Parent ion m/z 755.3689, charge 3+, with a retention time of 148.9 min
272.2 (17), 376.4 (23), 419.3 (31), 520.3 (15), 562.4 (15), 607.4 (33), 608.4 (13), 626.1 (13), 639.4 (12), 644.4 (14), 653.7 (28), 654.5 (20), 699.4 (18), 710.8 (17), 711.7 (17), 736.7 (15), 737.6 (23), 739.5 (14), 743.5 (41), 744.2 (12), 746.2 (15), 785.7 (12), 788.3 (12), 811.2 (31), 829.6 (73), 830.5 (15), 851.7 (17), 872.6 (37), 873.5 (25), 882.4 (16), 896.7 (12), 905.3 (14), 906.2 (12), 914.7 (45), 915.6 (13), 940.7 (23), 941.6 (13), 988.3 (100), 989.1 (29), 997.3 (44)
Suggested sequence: [TMT6plex]-DLDDALSMC[Carbamidomethyl]FLFSTFPR [fairly confident]
Chemical formula: C99[13C]4H155N22[15N]O30S2; Theoretical neutral mass: 2263.0856 Da; Cleavages seen: 7 of 16; Organism: Homo sapiens
Peak annotations:
272.2 17 y(2)
376.4 23 ?
419.3 31 y(3)
520.3 15 y(4)
562.4 15 ?
607.4 33 y(5)
608.4 13 y(5) isotope
626.1 13 b(9)^2
639.4 12 ?
644.4 14 y(10)-18^2
653.7 28 y(10)^2
654.5 20 ?
699.4 18 b(10)^2
710.8 17 ?
711.7 17 ?
736.7 15 ?
737.6 23 ?
739.5 14 ?
743.5 41 ?
744.2 12 ?
746.2 15 ?
785.7 12 ?
788.3 12 ?
811.2 31 ?
829.6 73 b(12)^2
830.5 15 ?
851.7 17 ?
872.6 37 b(6) or b(13)^2
873.5 25 ?
882.4 16 ?
896.7 12 ?
905.3 14 ?
906.2 12 ?
914.7 45 b(14)-18^2
915.6 13 ?
940.7 23 ?
941.6 13 ?
988.3 100 b(15)-18^2
989.1 29 ?
997.3 44 b(15)^2

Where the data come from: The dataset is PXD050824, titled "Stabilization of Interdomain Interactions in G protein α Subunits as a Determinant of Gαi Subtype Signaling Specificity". Species sampled: Homo sapiens. Proteins were subjected to digestion with trypsin. Spectra were recorded on Orbitrap Fusion using CID fragmentation. Fragment masses are of low resolution, good to about 0.5 m/z.